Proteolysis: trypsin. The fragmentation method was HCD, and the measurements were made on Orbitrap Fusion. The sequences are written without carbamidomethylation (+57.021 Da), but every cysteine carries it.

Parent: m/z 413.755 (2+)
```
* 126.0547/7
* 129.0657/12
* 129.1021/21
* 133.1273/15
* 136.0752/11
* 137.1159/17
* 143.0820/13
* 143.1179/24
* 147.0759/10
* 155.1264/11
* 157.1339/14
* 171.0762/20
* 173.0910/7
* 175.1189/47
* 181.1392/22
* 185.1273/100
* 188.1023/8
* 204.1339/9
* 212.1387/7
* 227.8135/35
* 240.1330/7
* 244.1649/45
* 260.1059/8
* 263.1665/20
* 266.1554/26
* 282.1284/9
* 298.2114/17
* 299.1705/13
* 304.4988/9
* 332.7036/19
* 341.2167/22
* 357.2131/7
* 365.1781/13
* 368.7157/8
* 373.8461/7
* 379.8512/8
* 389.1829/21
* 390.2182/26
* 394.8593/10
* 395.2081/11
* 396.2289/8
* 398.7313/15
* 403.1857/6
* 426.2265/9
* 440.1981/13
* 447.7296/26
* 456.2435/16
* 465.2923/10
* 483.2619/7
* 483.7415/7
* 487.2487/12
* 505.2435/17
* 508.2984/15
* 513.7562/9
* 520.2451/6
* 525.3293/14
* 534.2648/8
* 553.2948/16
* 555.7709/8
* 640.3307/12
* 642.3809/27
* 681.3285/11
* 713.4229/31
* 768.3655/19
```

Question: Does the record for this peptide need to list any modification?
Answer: Yes. What should be reported: a SILAC label on K6 and a heavy SILAC label on R7.

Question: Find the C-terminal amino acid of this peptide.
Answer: Arginine, symbol R.

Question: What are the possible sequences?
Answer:
* IAAEEK[Label:2H(4)]R[Label:13C(6)] | very likely, 90%

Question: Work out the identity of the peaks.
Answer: a2 (157.1339) | y1 (181.1392) | b2 (185.1273) | y6^2 (357.2131) | y5 (642.3809) | y6 (713.4229)

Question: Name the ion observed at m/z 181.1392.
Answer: m/z 181.1392 is labelled y1, which refers to the last residue (R), charge 1+.

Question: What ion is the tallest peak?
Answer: The m/z 185.1273 peak is b2, meaning the first 2 residues (IA), charge 1+.

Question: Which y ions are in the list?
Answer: y1, y5 and y6.

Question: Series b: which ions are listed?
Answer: b2.